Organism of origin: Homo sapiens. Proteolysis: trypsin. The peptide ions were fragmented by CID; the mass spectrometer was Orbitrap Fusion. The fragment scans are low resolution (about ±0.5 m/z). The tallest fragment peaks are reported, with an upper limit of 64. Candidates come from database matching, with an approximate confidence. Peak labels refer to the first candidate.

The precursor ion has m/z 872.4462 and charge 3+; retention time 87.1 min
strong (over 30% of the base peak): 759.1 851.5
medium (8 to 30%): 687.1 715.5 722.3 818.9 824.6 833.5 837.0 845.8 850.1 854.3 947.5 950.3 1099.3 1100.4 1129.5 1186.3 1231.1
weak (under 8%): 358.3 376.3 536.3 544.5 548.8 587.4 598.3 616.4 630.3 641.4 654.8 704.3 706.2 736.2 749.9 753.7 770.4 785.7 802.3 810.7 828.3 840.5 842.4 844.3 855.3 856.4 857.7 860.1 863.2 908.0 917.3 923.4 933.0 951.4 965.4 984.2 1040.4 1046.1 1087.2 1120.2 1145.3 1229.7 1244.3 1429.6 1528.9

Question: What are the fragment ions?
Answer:
376.3  y1 +K(tmt)
536.3  y2 +C(cam)
722.3  y3 +W
851.5  y4 +E
950.3  y5 +V
1429.6  y10
715.5  y10(2+)
759.1  y11(2+) +S
923.4  y14(2+) +TLD
1129.5  y18(2+)
641.4  b4
770.4  b5 +E
1099.3  b8 +TLD
1186.3  b9 +S
833.5  b14(2+)
947.5  b16(2+) +VE
1040.4  b17(2+) +W
704.3  y3-H2O
854.3  b6-NH3
824.6  b14-H2O(2+)
855.3  b6-NH3+i
951.4  y5+i
1100.4  b8+i

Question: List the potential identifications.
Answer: (tmt)-QPSVETLDSPTGSHVEWC(cam)K(tmt) - 0.99

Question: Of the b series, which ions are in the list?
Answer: b4, b5, b8, b9, b14, b16 and b17.

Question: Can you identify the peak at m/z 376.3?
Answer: The identity of the m/z 376.3 peak is y1: the last residue (K), charge 1+.

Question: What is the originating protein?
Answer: Phosphatidylinositol-3-phosphate phosphatase MTMR1 (MTMR1, Q13613), residues 41 to 59.

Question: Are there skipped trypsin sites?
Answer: None present.